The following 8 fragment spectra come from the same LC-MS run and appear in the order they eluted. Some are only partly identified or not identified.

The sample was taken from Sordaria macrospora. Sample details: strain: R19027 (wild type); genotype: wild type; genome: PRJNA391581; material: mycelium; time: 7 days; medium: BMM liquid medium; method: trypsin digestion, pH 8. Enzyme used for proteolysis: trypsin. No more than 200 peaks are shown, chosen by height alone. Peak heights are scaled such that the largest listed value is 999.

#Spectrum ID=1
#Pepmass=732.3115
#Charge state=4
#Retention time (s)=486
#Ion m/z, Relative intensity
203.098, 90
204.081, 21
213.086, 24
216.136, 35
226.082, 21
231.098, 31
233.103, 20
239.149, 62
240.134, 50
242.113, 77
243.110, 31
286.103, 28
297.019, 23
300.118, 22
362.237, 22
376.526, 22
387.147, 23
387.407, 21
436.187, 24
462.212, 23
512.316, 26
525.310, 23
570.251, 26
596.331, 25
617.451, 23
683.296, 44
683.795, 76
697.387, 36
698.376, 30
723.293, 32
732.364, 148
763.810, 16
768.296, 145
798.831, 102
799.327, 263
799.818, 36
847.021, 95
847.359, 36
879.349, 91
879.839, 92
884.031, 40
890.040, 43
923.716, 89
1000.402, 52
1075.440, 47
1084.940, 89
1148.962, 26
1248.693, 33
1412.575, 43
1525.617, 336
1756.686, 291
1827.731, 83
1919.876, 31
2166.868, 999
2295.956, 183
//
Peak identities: 242.113 = b(3)-H2O+, 436.187 = y(3)+, 683.296 = y(12)++, 723.293 = y(20)+++, 768.296 = y(6)+, 798.831 = y(14)++, 1075.440 = y(20)-H2O++, 1525.617 = y(13)+, 1756.686 = y(15)+, 1827.731 = y(16)+, 2295.956 = y(21)+
Candidate: ASTENQKPAGN(+0.98)AC(+57.02)AC(+57.02)GTRPADAC(+57.02)TC(+57.02)EK
Conf.: weak
Other possibilities: ASTEN(+0.98)QKPAGNAC(+57.02)AC(+57.02)GTRPADAC(+57.02)TC(+57.02)EK (very weak); ASTENQ(+0.98)KPAGNAC(+57.02)AC(+57.02)GTRPADAC(+57.02)TC(+57.02)EK (very weak)

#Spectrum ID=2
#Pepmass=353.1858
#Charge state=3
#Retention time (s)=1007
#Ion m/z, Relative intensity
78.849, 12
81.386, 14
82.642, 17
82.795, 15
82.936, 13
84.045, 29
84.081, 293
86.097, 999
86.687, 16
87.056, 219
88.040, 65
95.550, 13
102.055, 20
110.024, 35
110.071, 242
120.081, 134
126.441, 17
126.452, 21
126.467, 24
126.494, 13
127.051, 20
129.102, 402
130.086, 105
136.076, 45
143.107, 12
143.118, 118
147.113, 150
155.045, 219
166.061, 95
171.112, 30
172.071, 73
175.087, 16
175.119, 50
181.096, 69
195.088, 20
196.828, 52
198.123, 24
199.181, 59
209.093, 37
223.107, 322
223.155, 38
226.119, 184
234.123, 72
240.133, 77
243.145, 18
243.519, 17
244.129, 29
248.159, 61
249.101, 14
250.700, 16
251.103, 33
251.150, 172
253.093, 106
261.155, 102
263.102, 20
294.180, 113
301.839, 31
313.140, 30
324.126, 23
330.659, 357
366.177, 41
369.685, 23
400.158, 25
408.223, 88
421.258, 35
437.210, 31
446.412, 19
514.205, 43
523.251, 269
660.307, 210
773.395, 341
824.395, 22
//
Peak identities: 84.081 = Imm-K-NH3, 86.097 = Imm-L/I, 87.056 = a(1)+, 88.040 = Imm-D, 110.071 = Imm-H, 120.081 = Imm-F, 129.102 = y(1)-H2O+, 130.086 = y(1)-NH3+, 143.118 = int(GI-CO), 147.113 = y(1)+, 155.045 = b(2)-NH3+, 171.112 = int(GI), 172.071 = b(2)+, 223.155 = int(IH-CO), 243.145 = y(2)-H2O+, 244.129 = y(2)-NH3+, 251.150 = int(IH), 253.093 = int(HD), 261.155 = y(2)+, 263.102 = int(DF), 330.659 = y(5)++, 366.177 = int(IHD), 408.223 = y(3)+, 421.258 = int(GIIH), 514.205 = int(HDFN), 523.251 = y(4)+, 660.307 = y(5)+, 773.395 = y(6)+
Candidate: NGIIHDFNK
Conf.: very strong
PTMs: none | Explained intensity: 72% | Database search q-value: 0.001 | Cleavage: one end was not made by the enzyme | Residues the ladder does not order: N1-G2

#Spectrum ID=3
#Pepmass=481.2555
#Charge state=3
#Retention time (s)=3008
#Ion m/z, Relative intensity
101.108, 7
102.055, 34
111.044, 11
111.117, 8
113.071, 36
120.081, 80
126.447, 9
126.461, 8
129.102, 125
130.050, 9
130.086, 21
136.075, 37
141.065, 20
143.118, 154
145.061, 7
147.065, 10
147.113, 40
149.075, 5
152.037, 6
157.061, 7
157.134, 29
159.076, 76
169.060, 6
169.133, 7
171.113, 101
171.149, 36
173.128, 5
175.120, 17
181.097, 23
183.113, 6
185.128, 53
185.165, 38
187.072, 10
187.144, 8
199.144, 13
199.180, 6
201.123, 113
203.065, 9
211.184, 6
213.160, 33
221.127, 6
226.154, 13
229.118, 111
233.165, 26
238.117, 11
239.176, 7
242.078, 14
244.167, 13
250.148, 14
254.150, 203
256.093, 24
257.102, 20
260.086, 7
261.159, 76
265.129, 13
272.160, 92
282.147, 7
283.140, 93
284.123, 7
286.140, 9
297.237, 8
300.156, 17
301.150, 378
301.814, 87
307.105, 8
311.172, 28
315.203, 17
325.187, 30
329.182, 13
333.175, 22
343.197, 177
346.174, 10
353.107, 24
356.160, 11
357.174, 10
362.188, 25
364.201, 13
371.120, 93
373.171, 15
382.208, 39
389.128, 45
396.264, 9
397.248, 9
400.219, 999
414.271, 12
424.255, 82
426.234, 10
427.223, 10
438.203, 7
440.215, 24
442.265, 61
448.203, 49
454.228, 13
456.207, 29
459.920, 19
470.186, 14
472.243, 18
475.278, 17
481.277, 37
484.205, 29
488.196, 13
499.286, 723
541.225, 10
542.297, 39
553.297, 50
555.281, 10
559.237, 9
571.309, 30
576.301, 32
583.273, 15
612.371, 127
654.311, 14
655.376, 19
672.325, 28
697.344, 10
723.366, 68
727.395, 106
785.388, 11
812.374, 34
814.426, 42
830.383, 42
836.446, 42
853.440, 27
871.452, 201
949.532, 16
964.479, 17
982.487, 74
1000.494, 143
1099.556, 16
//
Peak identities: 101.108 = Imm-K, 102.055 = Imm-E, 129.102 = y(1)-H2O+, 130.086 = y(1)-NH3+, 141.065 = b(2)-H2O+, 143.118 = int(AV-CO), 145.061 = int(GS), 147.113 = y(1)+, 157.134 = int(IA-CO), 159.076 = b(2)+, 169.060 = int(EG-H2O), 171.113 = int(AV), 171.149 = int(VV-CO), 185.128 = int(IA), 185.165 = int(LV-CO), 187.072 = int(EG), 199.144 = int(VV), 201.123 = int(VE-CO), 203.065 = int(SD), 213.160 = int(LV), 229.118 = int(VE), 242.078 = int(GSD-H2O), 244.167 = a(3)+, 250.148 = y(5)++, 254.150 = b(3)-H2O+, 260.086 = int(GSD), 272.160 = b(3)+, 282.147 = int(AVE-H2O), 283.140 = y(3)-H2O+, 284.123 = y(3)-NH3+, 286.140 = int(VEG), 300.156 = int(AVE), 301.150 = y(3)+, 315.203 = a(4)+, 325.187 = b(4)-H2O+, 343.197 = b(4)+, 357.174 = int(AVEG), 364.201 = y(7)++, 373.171 = int(VEGS), 382.208 = y(4)-H2O+, 389.128 = int(EGSD), 400.219 = y(4)+, 414.271 = a(5)+, 424.255 = b(5)-H2O+, 427.223 = y(9)-H2O++, 442.265 = b(5)+, 499.286 = y(5)+, 553.297 = b(6)-H2O+, 571.309 = b(6)+, 612.371 = y(6)+, 697.344 = b(8)-H2O+, 727.395 = y(7)+, 812.374 = b(9)-H2O+, 814.426 = y(8)+, 830.383 = b(9)+, 853.440 = y(9)-H2O+, 871.452 = y(9)+, 982.487 = y(10)-H2O+, 1000.494 = y(10)+, 1099.556 = y(11)+
Candidate: GTIAVEGSDLVVN(-17.03)GK
Conf.: moderate

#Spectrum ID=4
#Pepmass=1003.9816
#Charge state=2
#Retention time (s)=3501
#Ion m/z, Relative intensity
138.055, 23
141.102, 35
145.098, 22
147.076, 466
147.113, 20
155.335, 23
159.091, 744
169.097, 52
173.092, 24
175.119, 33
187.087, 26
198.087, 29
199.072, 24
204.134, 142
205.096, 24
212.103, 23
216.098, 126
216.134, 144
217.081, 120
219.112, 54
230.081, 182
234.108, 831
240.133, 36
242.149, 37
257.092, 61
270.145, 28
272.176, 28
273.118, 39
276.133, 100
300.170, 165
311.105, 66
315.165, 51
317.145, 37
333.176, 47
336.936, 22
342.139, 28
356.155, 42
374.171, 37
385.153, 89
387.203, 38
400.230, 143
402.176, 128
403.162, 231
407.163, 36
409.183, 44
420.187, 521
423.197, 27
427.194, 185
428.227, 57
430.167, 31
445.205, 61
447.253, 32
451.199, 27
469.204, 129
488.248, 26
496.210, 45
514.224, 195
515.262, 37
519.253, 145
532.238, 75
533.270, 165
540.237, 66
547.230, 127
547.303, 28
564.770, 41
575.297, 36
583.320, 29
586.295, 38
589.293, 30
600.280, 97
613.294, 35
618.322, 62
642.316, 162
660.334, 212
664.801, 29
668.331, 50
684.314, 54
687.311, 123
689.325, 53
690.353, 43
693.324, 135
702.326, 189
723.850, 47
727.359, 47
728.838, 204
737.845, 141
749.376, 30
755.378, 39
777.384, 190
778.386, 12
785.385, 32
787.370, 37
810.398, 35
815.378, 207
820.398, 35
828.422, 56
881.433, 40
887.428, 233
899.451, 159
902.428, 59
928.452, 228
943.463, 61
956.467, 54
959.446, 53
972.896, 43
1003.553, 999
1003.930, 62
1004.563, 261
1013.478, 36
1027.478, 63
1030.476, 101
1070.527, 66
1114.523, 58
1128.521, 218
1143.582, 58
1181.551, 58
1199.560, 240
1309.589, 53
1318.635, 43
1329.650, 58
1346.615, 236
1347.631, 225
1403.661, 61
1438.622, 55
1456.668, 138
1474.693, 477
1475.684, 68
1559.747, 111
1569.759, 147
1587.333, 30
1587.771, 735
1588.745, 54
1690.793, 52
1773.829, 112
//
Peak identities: 141.102 = int(PA-CO), 145.098 = a(2)+, 147.076 = y(1)+, 159.091 = Imm-W, 169.097 = int(PA), 173.092 = b(2)+, 205.096 = int(FG), 212.103 = b(3)-H2O+, 216.098 = y(2)-H2O+, 216.134 = int(SK), 217.081 = y(2)-NH3+, 219.112 = int(AF), 234.108 = y(2)+, 240.133 = int(PAA), 242.149 = int(GAL), 272.176 = int(LW-CO), 273.118 = int(GSGA), 276.133 = int(AFG), 300.170 = int(LW), 317.145 = b(4)+, 356.155 = b(5)-H2O+, 374.171 = b(5)+, 387.203 = int(LWS), 402.176 = y(3)-H2O+, 403.162 = y(3)-NH3+, 420.187 = y(3)+, 427.194 = b(6)-H2O+, 428.227 = int(GALW), 445.205 = b(6)+, 469.204 = int(PAAGGD), 514.224 = b(7)-H2O+, 515.262 = y(4)-H2O+, 532.238 = b(7)+, 533.270 = y(4)+, 564.770 = b(14)++, 586.295 = y(5)-H2O+, 600.280 = b(15)++, 642.316 = b(8)-H2O+, 660.334 = b(8)+, 664.801 = b(16)-H2O++, 693.324 = b(17)-H2O++, 702.326 = b(17)++, 728.838 = b(18)-H2O++, 737.845 = b(18)++, 785.385 = b(19)-H2O++, 810.398 = b(10)-H2O+, 828.422 = b(10)+, 881.433 = b(11)-H2O+, 887.428 = b(20)++, 899.451 = b(11)+, 956.467 = b(12)+, 959.446 = y(21)-H2O++, 1013.478 = b(13)+, 1128.521 = b(14)+, 1181.551 = b(15)-H2O+, 1199.560 = b(15)+, 1318.635 = a(16)+, 1346.615 = b(16)+, 1403.661 = b(17)+, 1456.668 = b(18)-H2O+, 1474.693 = b(18)+, 1475.684 = b(18)+ isotope, 1569.759 = b(19)-H2O+, 1587.771 = b(19)+, 1690.793 = y(18)+, 1773.829 = b(20)+
Candidate: ATGSGASKPAAGGDAFGALWSQ
Conf.: very strong
PTMs: none | Explained intensity: 64% | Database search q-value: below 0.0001 | Cleavage: one end was not made by the enzyme | Residues the ladder does not order: A1-T2, G3-S4, P9-A10

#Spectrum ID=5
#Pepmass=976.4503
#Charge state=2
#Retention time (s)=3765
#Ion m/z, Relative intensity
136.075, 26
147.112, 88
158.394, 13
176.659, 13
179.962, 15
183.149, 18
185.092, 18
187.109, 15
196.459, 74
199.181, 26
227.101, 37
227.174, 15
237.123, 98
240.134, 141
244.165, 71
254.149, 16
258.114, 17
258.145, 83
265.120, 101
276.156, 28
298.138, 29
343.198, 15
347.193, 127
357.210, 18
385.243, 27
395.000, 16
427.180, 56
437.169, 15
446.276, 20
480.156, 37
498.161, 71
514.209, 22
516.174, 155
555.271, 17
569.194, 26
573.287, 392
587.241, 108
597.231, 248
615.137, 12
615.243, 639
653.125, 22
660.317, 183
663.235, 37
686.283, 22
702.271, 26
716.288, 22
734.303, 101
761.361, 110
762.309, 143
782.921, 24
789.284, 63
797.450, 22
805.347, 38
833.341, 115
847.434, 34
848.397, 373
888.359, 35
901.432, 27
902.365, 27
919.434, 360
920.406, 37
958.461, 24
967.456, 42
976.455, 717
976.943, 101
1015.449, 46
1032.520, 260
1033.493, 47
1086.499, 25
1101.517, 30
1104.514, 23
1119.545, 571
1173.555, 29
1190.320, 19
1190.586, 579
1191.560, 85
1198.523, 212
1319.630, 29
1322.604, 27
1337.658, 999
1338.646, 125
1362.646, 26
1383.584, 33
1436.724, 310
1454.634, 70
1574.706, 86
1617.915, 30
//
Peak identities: 147.112 = y(1)+, 185.092 = int(SP), 227.101 = int(PE), 258.145 = y(2)-H2O+, 276.156 = y(2)+, 298.138 = int(PEA), 343.198 = int(ASLA), 347.193 = y(3)+, 357.210 = int(EKV), 427.180 = int(PEAE), 446.276 = int(KVFA), 498.161 = b(4)-H2O+, 516.174 = b(4)+, 555.271 = y(5)-H2O+, 573.287 = y(5)+, 597.231 = b(5)-H2O+, 615.243 = b(5)+, 660.317 = y(6)+, 761.361 = y(7)+, 762.309 = b(6)+, 782.921 = y(15)++, 833.341 = b(7)+, 847.434 = y(16)++, 848.397 = y(8)+, 901.432 = y(9)-H2O+, 902.365 = b(8)-H2O+, 919.434 = y(9)+, 976.455 = p++, 1015.449 = b(9)-H2O+, 1032.520 = y(10)+, 1086.499 = b(10)-H2O+, 1119.545 = y(11)+, 1173.555 = y(12)-NH3+, 1190.586 = y(12)+, 1337.658 = y(13)+, 1436.724 = y(14)+
Candidate: C(+39.99)DEKVFASLASTSPEAEK
Conf.: moderate

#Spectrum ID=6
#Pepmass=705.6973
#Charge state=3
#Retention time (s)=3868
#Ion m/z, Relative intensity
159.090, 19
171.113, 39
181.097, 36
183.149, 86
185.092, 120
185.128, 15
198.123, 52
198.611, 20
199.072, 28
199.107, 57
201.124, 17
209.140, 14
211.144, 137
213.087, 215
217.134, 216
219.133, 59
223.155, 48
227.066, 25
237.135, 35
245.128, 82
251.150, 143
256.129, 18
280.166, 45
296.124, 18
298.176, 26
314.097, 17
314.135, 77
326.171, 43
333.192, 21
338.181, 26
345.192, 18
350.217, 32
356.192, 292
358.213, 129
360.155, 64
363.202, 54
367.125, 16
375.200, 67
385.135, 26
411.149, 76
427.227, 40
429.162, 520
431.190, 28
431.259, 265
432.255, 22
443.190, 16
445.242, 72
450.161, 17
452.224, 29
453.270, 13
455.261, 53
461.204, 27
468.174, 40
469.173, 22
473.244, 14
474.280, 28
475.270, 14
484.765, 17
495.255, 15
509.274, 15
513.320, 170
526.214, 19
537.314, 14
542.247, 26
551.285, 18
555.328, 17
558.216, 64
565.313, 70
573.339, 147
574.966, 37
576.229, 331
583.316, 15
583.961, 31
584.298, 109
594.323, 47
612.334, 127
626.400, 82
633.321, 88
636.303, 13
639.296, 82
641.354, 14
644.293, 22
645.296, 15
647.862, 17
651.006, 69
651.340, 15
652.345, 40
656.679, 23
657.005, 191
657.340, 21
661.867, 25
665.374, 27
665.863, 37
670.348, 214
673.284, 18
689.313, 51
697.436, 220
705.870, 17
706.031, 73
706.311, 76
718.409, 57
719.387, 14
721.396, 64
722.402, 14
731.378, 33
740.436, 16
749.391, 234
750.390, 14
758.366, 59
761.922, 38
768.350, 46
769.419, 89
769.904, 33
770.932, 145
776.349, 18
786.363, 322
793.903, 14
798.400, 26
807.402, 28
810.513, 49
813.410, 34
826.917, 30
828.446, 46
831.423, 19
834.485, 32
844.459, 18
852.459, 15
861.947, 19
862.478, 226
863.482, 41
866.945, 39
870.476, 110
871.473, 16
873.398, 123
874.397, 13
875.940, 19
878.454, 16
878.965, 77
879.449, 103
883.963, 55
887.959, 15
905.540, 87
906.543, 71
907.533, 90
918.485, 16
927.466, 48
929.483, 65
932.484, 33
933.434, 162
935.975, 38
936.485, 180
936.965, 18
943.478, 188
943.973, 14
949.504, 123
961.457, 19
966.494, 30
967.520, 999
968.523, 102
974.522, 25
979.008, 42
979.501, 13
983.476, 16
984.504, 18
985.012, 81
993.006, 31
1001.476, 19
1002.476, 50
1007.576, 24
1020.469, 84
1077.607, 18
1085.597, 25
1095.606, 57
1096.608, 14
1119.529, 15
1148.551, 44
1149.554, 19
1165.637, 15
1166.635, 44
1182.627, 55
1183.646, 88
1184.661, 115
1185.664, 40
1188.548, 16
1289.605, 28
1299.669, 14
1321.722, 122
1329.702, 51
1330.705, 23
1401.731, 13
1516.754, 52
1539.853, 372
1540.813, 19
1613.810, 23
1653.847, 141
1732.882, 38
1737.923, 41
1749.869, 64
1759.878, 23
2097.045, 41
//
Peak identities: 201.124 = y(2)-H2O+, 217.134 = a(2)+, 219.133 = y(2)+, 245.128 = b(2)+, 280.166 = int(PTV-H2O), 296.124 = int(PDT-H2O), 298.176 = int(PTV), 314.135 = int(PDT), 326.171 = int(DPL), 338.181 = y(3)-H2O+, 345.192 = int(FSK-H2O), 350.217 = int(VHL), 356.192 = y(3)+, 358.213 = int(PLF), 360.155 = b(3)+, 363.202 = int(FSK), 427.227 = y(8)-NH3++, 429.162 = int(PDTD), 443.190 = b(4)-H2O+, 445.242 = int(PLFS), 452.224 = int(SQVH), 455.261 = y(4)+, 461.204 = b(4)+, 526.214 = int(PDTDP), 558.216 = b(5)-H2O+, 565.313 = y(5)-H2O+, 573.339 = int(PLFSK), 576.229 = b(5)+, 583.316 = y(5)+, 612.334 = int(PTVSQV), 639.296 = int(PDTDPL), 652.345 = y(6)-H2O+, 670.348 = y(6)+, 673.284 = b(6)+, 758.366 = b(14)-NH3++, 761.922 = y(14)-NH3++, 768.350 = b(7)-H2O+, 769.419 = y(7)+, 786.363 = b(7)+, 852.459 = y(8)-H2O+, 870.476 = y(8)+, 871.473 = y(8)+ isotope, 927.466 = y(17)-NH3++, 933.434 = b(8)+, 935.975 = y(17)++, 949.504 = y(9)-H2O+, 967.520 = y(9)+, 968.523 = y(9)+ isotope, 984.504 = y(18)++, 1020.469 = b(9)+, 1077.607 = y(10)-H2O+, 1095.606 = y(10)+, 1096.608 = y(10)+ isotope, 1148.551 = b(10)+, 1149.554 = b(10)+ isotope, 1329.702 = y(12)+, 1330.705 = y(12)+ isotope, 1539.853 = y(14)+, 1737.923 = y(16)-H2O+, 1759.878 = b(16)+
Candidate: FPDTDPLFSKPTVSQVHLS
Conf.: very strong
PTMs: none | Explained intensity: 46% | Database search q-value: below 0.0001 | Cleavage: one end was not made by the enzyme | Residues the ladder does not order: L18-S19

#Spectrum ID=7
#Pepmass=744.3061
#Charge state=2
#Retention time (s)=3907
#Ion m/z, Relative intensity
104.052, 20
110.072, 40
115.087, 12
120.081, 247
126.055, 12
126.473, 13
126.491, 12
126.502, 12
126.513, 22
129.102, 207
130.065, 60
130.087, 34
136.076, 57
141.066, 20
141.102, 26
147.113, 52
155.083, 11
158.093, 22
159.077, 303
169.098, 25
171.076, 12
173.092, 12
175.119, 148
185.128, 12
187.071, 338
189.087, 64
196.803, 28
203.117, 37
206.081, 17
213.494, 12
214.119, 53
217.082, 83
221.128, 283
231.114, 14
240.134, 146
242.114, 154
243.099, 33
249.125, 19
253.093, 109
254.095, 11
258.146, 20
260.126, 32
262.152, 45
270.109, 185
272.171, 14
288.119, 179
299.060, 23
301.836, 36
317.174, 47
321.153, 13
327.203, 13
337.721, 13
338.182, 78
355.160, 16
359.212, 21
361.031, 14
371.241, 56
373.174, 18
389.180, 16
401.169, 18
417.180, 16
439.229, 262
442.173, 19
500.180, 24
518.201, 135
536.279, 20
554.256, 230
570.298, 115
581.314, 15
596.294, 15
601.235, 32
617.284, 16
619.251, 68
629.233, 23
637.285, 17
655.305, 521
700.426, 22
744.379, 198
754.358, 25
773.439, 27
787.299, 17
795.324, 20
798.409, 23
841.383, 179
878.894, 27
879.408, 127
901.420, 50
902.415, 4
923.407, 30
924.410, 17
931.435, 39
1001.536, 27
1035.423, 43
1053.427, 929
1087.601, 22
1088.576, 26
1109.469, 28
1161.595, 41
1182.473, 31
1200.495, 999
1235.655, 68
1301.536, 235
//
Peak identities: 120.081 = Imm-F, 136.076 = Imm-Y, 155.083 = int(AT-H2O), 158.093 = y(1)-NH3+, 159.077 = a(2)+, 173.092 = int(AT), 175.119 = y(1)+, 187.071 = b(2)+, 189.087 = int(TD-CO), 217.082 = int(TD), 221.128 = int(TF-CO), 231.114 = int(TF-H2O), 249.125 = int(TF), 260.126 = a(3)+, 270.109 = b(3)-H2O+, 288.119 = b(3)+, 321.153 = y(2)-NH3+, 338.182 = y(2)+, 417.180 = b(4)-H2O+, 439.229 = y(3)+, 500.180 = int(D(-18.01)DWT), 554.256 = y(4)+, 655.305 = y(5)+, 841.383 = y(6)+, 1035.423 = y(8)-H2O+, 1053.427 = y(8)+, 1200.495 = y(9)+, 1301.536 = y(10)+
Candidate: DATFD(-18.01)DWTDTYR
Conf.: weak
Other possibilities: DATFDD(-18.01)WTDTYR (weak)

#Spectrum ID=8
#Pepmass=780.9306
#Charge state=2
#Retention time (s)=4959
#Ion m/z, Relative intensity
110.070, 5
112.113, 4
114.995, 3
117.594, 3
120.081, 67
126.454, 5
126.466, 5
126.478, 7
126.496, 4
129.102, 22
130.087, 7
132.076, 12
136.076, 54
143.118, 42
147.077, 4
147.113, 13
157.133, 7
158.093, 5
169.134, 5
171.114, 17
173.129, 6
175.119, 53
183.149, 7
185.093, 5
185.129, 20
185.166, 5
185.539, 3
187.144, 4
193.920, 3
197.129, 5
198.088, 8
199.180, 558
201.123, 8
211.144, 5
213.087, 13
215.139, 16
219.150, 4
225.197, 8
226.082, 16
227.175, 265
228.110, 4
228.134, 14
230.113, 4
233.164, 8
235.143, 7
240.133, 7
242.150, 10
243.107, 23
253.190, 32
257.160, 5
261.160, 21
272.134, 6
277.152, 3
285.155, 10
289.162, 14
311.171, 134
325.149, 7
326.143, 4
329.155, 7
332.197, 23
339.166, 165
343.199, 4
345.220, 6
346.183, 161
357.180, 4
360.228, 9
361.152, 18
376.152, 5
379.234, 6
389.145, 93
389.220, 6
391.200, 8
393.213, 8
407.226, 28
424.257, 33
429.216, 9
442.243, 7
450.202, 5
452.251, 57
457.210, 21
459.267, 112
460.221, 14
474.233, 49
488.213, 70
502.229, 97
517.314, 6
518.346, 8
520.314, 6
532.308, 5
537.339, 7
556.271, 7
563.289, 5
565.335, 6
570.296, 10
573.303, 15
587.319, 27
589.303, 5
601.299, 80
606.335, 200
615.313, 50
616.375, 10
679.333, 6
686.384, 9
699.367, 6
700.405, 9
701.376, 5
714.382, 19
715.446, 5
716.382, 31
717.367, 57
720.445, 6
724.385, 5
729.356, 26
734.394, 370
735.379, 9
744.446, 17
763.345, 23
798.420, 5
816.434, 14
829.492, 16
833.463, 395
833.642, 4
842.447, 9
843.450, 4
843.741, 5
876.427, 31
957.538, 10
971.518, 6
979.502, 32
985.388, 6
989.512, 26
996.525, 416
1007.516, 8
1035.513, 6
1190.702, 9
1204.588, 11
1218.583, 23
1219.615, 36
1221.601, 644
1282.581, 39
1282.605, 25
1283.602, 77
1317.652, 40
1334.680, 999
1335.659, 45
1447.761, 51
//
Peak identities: 120.081 = Imm-F, 136.076 = Imm-Y, 143.118 = int(LG-CO), 158.093 = y(1)-NH3+, 171.114 = int(LG), 175.119 = y(1)+, 199.180 = a(2)+, 226.082 = int(D(-18.01)GA), 227.175 = b(2)+, 228.134 = int(VQ), 233.164 = int(FL-CO), 261.160 = int(FL), 272.134 = y(2)-NH3+, 285.155 = int(LGN), 289.162 = y(2)+, 329.155 = y(3)-NH3+, 339.166 = int(ID(-18.01)GA), 346.183 = y(3)+, 389.145 = int(D(-18.01)GAY), 389.220 = int(QFL), 391.200 = int(YVQ), 442.243 = y(4)-NH3+, 459.267 = y(4)+, 537.339 = a(6)+, 565.335 = b(6)+, 589.303 = y(5)-NH3+, 606.335 = y(5)+, 717.367 = y(6)-NH3+, 724.385 = y(13)++, 734.394 = y(6)+, 816.434 = y(7)-NH3+, 833.463 = y(7)+, 979.502 = y(8)-NH3+, 996.525 = y(8)+, 1221.601 = y(11)+, 1317.652 = y(12)-NH3+, 1334.680 = y(12)+, 1447.761 = y(13)+
Candidate: LLID(-18.01)GAYVQFLGNR
Conf.: strong
PTMs: dehydration on D4 | Explained intensity: 74% | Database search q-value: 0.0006 | Residues the ladder does not order: D4-A6